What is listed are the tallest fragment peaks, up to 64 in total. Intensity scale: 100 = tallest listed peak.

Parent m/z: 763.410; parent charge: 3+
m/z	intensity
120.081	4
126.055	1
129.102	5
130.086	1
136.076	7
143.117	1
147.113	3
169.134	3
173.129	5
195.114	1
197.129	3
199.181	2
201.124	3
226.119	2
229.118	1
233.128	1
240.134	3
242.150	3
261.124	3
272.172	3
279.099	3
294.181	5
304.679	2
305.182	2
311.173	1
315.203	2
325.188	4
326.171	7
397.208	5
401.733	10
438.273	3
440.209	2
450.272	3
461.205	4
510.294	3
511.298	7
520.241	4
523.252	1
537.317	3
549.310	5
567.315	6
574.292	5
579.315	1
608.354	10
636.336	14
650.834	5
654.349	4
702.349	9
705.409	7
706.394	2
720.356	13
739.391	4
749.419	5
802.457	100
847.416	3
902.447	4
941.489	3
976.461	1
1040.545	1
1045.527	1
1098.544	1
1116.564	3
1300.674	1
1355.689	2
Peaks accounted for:
272.172: y2+
511.298: y5+
608.354: y6+
304.679: y6++
705.409: y7+
802.457: y8+
401.733: y8++
279.099: b2+
520.241: b4+
720.356: b6+
1045.527: b9+
1116.564: b10+
702.349: b6-H2O+
1098.544: b10-H2O+
1355.689: b13-H2O+
169.134: internal VP-CO
173.129: internal TV-CO
195.114: internal PP
197.129: internal VP
201.124: internal TV
229.118: internal DL
240.134: internal PAA
242.150: internal LQ
326.171: internal PVE
397.208: internal PVEA
510.294: internal PVEAL
567.315: internal PVEALG
136.076: immonium Y
Top hit: YDLQTVPVEALGSLPPPPAAPR - 90%
Molecular formula: C105H166N26O31; Source protein: Lysosomal alpha-glucosidase (GAA, P10253); Measured neutral mass: 2287.208 Da; Stretches of unproven order: Y1-D2, L3-Q4, T5-V6, P7-E9, L11-L14, P18-A20, P21-R22

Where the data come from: The sample was prepared from Homo sapiens. Fragmentation used: HCD.